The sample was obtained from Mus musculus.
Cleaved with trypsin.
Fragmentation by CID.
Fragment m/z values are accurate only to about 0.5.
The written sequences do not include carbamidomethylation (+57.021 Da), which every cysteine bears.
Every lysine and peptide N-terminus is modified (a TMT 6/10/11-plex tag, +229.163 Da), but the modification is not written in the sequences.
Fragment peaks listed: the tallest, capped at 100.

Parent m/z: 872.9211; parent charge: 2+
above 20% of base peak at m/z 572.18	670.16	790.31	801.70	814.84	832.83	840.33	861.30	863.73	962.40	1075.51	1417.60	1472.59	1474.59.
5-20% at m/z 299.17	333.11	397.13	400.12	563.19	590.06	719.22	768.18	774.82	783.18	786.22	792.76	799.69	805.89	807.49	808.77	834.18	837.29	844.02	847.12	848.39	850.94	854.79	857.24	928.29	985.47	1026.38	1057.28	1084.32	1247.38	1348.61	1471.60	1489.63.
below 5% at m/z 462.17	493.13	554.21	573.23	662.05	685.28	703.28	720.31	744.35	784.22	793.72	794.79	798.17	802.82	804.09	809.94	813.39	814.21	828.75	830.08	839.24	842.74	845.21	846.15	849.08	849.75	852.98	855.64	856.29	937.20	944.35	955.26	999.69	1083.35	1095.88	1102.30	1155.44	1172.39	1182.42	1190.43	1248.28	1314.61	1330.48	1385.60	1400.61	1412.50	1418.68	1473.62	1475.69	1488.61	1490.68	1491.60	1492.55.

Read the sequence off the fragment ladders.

Neutral mass 1743.828 Da (precursor m/z 872.9211, 2+).

Series: y; read from: C-terminus; start: water plus a proton (19.018):
y? 333.11: +314.09 = a gap (could be Q + W, in either order)
y? 462.17: +129.06 = E
y? 563.19: +101.02 = T
y? 719.22: +156.03 = a gap (could be R, or G + V, in either order)
y? 790.31: +71.09 = A
y? 861.30: +70.99 = A
y? 962.40: +101.10 = T
y? 1075.51: +113.11 = L/I
y? 1190.43: +114.92 = D
y? 1348.61: +158.18 = a gap (could be A + S, or G + T, in either order)
Beyond the last y ion, up to the whole peptide (MH+): 396.22 = an open gap

b ions: N-terminus first, starting mass one proton (1.007):
b? 397.13: +396.12 = an open gap
b? 670.16: +273.03 = a gap (could be C(+57.02) + L/I, or S + W, in either order)
b? 783.18: +113.02 = L/I
b? 955.26: +172.08 = a gap (could be A + T, or D + G, in either order)
b? 1026.38: +71.12 = A
b? 1083.35: +56.97 = G
b? 1182.42: +99.07 = V
b? 1412.50: +230.08 = a gap (could be D + D, or E + T, or M + V, in either order)
Spacing between the final b ion and MH+ minus water: 314.32 = a gap (could be Q + W, in either order)

From these steps alone: {396.12}{158.18}DLTAAGVTE{314.09}. L stands for leucine or isoleucine, which have the same mass.

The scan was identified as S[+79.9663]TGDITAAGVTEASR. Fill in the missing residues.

Gap 396.12 -> [+229.1629]-S[+79.9663] (396.161)
Gap 158.18 -> TG (158.069)
Gap 314.09 -> ASR (314.170)
Its calculated mass is 1743.824 Da, and the precursor gives 1743.828.

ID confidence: 98%
Peak annotations:
1075.51 → y_11
572.18 → b_4-H3PO4
863.73 → precursor-H2O^2+
670.16 → b_4
962.40 → y_10
861.30 → y_9
790.31 → y_8
1472.59 → b_14-H3PO4
1348.61 → y_14
719.22 → y_7
783.18 → b_5
563.19 → y_5
786.22 → b_6-H3PO4
857.24 → b_7-H3PO4
928.29 → b_8-H3PO4
1026.38 → b_8
333.11 → y_3
397.13 → b_1
400.12 → b_2-H3PO4
985.47 → b_9-H3PO4
685.28 → b_5-H3PO4
1182.42 → b_10
1190.43 → y_12
1314.61 → b_12-H3PO4
856.29 → a_6
573.23 → b_4-H3PO4 isotope
462.17 → y_4
955.26 → b_7
1412.50 → b_12
784.22 → b_5 isotope
720.31 → y_7 isotope
1083.35 → b_9
944.35 → y_10-H2O
1473.62 → b_14-H3PO4 isotope
1330.48 → y_14-H2O
1385.60 → b_13-H3PO4